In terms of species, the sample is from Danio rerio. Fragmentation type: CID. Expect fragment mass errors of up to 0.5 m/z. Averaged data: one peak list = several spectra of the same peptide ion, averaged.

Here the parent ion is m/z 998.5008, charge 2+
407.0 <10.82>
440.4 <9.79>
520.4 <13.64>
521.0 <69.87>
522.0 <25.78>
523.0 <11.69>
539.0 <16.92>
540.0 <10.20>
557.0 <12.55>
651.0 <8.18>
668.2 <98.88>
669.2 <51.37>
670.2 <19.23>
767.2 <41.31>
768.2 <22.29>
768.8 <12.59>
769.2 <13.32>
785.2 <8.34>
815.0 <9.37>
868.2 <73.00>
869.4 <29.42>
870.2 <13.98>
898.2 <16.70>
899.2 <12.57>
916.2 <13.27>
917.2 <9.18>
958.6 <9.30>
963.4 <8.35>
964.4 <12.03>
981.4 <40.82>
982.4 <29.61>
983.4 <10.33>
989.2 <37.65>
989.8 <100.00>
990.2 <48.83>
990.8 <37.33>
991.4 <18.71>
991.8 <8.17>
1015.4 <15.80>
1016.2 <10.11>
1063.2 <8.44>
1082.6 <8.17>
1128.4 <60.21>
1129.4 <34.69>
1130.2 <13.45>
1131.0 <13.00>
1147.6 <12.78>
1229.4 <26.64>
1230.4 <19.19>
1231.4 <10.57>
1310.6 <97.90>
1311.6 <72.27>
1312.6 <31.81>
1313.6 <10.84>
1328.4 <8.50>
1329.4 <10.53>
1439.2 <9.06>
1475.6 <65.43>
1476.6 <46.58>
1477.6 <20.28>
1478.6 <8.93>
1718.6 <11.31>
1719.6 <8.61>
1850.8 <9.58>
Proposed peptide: [Acetyl]-ASGVTVEETVLTVFNEMK
Probability: 99%
PTMs: acetylation on the N-terminus
Elemental formula: C87H142N20O31S
Share of listed intensity explained: 72%
Peak annotations: 407.0 [y3]; 521.0 [y4]; 522.0 [y4 isotope]; 539.0 [b6-18]; 557.0 [b6]; 668.2 [y5]; 669.2 [y5 isotope]; 767.2 [y6]; 768.2 [y6 isotope]; 815.0 [b8]; 868.2 [y7]; 898.2 [b9-18 or y16^2+]; 916.2 [b9]; 917.2 [b9 isotope]; 963.4 [y8-18]; 964.4 [y8-17]; 981.4 [y8]; 982.4 [y8 isotope]; 989.8 [precursor-18^2+]; 990.2 [precursor-17^2+]; 1015.4 [b10]; 1128.4 [b11]; 1129.4 [b11 isotope]; 1229.4 [b12]; 1230.4 [b12 isotope]; 1310.6 [y11]; 1311.6 [y11 isotope]; 1328.4 [b13]; 1475.6 [b14]; 1476.6 [b14 isotope]; 1718.6 [b16]; 1719.6 [b16 isotope]